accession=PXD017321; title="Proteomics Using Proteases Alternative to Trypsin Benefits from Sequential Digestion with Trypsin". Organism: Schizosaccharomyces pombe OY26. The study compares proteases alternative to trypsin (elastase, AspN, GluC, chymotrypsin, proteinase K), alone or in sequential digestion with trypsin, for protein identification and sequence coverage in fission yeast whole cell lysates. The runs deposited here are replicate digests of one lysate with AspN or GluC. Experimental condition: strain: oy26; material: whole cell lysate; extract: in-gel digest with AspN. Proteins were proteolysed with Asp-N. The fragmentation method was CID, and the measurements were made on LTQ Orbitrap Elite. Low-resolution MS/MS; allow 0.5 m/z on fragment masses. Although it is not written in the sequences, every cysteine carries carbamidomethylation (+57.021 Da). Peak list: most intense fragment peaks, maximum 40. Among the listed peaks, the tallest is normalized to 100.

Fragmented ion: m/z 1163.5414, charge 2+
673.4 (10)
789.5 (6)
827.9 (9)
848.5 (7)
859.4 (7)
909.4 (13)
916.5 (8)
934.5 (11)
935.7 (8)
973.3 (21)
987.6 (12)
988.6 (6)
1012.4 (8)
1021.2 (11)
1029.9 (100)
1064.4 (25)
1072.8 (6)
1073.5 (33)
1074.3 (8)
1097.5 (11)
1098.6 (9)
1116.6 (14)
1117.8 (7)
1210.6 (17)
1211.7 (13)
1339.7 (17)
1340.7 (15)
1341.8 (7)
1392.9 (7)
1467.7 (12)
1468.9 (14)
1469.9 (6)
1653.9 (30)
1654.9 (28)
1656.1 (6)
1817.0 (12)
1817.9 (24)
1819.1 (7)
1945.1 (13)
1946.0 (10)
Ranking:
1. DAALAEAYEYLEKGEYQLSY	99%
PTMs: none
Elemental formula: C106H152N22O37
Backbone bonds with an ion: 9 of 19
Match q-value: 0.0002
Protein: Probable mitochondrial import receptor subunit tom70 (tom70, O14217)
Position in protein: 310-329
Taxon: Schizosaccharomyces pombe
Measured neutral mass: 2325.068 Da
Ions assigned: y5 673.4; y7 859.4; b9-H2O 916.5; b9 934.5; y8 987.6; y8 M+1 988.6; b18²⁺ 1029.9; b10 1097.5; b10 M+1 1098.6; y9 1116.6; b11 1210.6; b12 1339.7; b12 M+1 1340.7; y11 1392.9; b13 1467.7; b15 1653.9; b15 M+1 1654.9; b16 1817.0; b17 1945.1; b17 M+1 1946.0